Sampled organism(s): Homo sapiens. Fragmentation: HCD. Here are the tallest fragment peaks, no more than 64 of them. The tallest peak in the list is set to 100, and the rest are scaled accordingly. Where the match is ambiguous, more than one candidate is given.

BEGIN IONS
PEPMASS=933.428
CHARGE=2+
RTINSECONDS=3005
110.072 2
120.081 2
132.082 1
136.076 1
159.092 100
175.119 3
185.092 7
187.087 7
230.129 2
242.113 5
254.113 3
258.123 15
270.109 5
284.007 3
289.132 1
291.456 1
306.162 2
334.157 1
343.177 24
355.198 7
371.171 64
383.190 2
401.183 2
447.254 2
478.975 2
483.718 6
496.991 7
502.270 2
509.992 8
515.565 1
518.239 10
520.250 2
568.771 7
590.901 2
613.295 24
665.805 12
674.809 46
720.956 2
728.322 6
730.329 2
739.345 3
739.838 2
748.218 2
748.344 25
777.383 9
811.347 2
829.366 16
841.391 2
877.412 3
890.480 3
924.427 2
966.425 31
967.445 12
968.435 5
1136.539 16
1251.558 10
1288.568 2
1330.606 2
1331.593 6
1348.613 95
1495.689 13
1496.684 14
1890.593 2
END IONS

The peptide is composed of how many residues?
Residue count: 16.

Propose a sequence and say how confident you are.
[Acetyl]-AAWFPDGIHTDSSTYR
Estimated confidence: 0.99

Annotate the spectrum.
{"Imm-H": 110.072, "Imm-F": 120.081, "Imm-Y": 136.076, "Imm-W": 159.092, "y1": 175.119, "b2": 185.092, "AW-CO internal": 230.129, "AW internal": 258.123, "PDG internal": 270.109, "WF-CO internal": 306.162, "WF internal": 334.157, "a3": 343.177, "b3": 371.171, "y8++": 483.718, "b4": 518.239, "PDGIH internal": 520.250, "y10++": 568.771, "y5": 613.295, "y12-H2O++": 665.805, "y12++": 674.809, "y6": 728.322, "b6": 730.329, "y13-H2O++": 739.345, "y13-NH3++": 739.838, "y13++": 748.344, "y7-H2O": 811.347, "y7": 829.366, "y14++": 841.391, "prec-H2O++": 924.427, "y8": 966.425, "y10": 1136.539, "y11": 1251.558, "y12-H2O": 1330.606, "y12-NH3": 1331.593, "y12": 1348.613, "y13": 1495.689, "y13 isotope": 1496.684}